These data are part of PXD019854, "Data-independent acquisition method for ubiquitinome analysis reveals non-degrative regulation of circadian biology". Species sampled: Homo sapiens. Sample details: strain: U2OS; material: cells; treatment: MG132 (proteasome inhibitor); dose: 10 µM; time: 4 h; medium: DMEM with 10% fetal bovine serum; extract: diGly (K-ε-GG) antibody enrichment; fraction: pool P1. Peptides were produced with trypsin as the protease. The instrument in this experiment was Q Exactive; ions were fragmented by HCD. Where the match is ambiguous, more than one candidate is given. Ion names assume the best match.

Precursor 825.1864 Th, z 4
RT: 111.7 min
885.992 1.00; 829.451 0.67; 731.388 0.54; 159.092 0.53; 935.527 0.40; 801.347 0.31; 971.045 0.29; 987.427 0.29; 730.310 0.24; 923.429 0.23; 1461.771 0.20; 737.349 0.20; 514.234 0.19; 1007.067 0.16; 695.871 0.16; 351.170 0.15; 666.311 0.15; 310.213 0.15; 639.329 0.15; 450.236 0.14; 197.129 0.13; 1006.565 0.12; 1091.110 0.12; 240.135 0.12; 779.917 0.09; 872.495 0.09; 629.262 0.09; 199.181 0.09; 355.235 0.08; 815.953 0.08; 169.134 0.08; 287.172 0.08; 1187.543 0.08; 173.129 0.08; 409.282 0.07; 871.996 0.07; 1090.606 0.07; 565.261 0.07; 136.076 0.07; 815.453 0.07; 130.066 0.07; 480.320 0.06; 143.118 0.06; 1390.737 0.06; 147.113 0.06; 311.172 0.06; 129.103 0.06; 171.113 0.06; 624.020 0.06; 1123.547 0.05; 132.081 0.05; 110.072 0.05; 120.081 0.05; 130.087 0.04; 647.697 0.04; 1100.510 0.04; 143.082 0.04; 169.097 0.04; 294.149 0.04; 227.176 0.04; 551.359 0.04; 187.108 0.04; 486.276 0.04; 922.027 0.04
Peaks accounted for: 885.992 b15++, 829.451 b14++, 731.388 b12++, 159.092 Imm-W, 935.527 b16++, 801.347 y7, 971.045 b17++, 987.427 y8, 730.310 y6, 923.429 y8-CH4SO, 1461.771 b12, 737.349 y7-CH4SO, 514.234 y4, 1007.067 b18++ 13C, 695.871 b11++, 351.170 y3, 666.311 y6-CH4SO, 310.213 int(PVL), 639.329 b10++, 450.236 y4-CH4SO, 197.129 int(PV), 1006.565 b18++, 1091.110 b20-NH3++, 779.917 b13++, 629.262 y5, 199.181 a2, 355.235 b3, 169.134 int(PV-CO), 287.172 y3-CH4SO, 1187.543 y10, 409.282 int(PVLV), 1090.606 b20-H2O++, 565.261 y5-CH4SO, 136.076 Imm-Y, 480.320 int(PVLVA), 143.118 int(VA-CO), 1390.737 b11, 147.113 y1, 129.103 y1-H2O, 171.113 int(VA), 624.020 b16+++, 1123.547 y10-CH4SO, 110.072 Imm-H, 120.081 Imm-F, 130.087 y1-NH3, 647.697 b17+++, 1100.510 y9, 143.082 int(AA), 169.097 int(AP), 294.149 y2, 227.176 b2, 551.359 int(PVLVAA), 187.108 int(VS), 486.276 b4
Likeliest peptide: IIQMLQHFEHLAPVLVAAVSLWATDYGM[Oxidation]K - firm
Calculated monoisotopic mass: 3296.7090 Da
Precursor mass error: +2.3 ppm
Share of listed intensity explained: 92%
Bond coverage: 22 of 28
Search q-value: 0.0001
Observed mass: 3296.716 Da
Residues whose order the peaks leave open: L5-H10